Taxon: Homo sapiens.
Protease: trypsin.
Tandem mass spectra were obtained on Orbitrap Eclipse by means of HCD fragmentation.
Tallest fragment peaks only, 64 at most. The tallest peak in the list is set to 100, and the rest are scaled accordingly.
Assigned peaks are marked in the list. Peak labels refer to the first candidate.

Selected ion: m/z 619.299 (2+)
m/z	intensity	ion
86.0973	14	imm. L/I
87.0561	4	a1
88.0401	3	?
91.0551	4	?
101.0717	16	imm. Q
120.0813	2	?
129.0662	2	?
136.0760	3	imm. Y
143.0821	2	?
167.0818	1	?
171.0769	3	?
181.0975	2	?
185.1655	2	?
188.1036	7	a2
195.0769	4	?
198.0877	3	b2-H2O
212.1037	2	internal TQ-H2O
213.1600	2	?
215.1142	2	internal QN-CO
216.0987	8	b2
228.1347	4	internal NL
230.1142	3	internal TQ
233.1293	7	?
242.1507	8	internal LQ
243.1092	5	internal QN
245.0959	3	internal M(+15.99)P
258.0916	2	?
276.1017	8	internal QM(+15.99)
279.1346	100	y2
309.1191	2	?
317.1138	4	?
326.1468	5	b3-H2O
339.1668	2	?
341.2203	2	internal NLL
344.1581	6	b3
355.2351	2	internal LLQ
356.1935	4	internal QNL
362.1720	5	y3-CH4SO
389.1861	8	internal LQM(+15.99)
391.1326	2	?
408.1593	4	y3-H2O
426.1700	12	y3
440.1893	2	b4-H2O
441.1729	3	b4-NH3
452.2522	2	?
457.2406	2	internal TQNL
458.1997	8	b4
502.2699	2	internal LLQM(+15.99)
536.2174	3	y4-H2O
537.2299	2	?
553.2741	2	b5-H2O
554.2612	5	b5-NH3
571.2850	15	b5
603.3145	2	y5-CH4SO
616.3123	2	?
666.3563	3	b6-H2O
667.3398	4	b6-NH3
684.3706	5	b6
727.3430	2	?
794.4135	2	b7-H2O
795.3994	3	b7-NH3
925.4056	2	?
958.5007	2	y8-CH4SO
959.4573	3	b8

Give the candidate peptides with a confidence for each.
NTQNLLQM(+15.99)PY, 99%

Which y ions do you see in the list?
y2 and y3.